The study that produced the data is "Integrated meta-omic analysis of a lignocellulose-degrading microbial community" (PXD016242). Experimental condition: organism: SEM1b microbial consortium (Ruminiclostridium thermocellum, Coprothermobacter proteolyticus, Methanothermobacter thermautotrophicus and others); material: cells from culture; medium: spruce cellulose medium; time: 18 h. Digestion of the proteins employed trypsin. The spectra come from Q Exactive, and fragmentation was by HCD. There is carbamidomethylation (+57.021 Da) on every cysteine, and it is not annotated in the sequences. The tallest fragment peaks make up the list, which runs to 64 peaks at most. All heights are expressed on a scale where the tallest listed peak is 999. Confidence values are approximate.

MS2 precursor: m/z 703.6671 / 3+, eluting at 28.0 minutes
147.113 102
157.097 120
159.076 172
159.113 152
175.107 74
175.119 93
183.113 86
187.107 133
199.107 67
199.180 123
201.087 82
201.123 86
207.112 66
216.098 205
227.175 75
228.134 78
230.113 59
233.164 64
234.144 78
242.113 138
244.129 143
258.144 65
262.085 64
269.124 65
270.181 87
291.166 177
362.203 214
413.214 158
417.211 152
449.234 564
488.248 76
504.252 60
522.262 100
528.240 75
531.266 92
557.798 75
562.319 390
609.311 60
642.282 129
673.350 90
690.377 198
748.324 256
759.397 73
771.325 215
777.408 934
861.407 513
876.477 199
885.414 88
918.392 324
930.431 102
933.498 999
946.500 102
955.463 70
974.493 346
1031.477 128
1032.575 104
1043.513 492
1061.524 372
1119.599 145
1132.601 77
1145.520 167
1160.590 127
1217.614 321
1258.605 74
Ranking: {"GTTGTQASFLNLFENDHEK": "firm"}
Mods: none | Formula: C91H137N25O33 | Monoisotopic mass: 2107.9811 Da | Bonds covered: 10 of 18 | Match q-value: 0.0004 | From protein: Adenylosuccinate lyase (Cthe_0741, A3DDE7) | Measured neutral mass: 2107.979 Da | Stretches of unproven order: G1-T2, T3-F9, H17-E18
Interpreted peaks: 918.39 [y7]; 771.33 [y6]; 159.08 [b2]; 1145.52 [y9]; 413.21 [y3]; 242.11 [b3-H2O]; 642.28 [y5]; 1031.48 [y8]; 147.11 [y1]; 528.24 [y4]; 1258.61 [y10]; 207.11 [y3²⁺]; 258.14 [y2-H2O]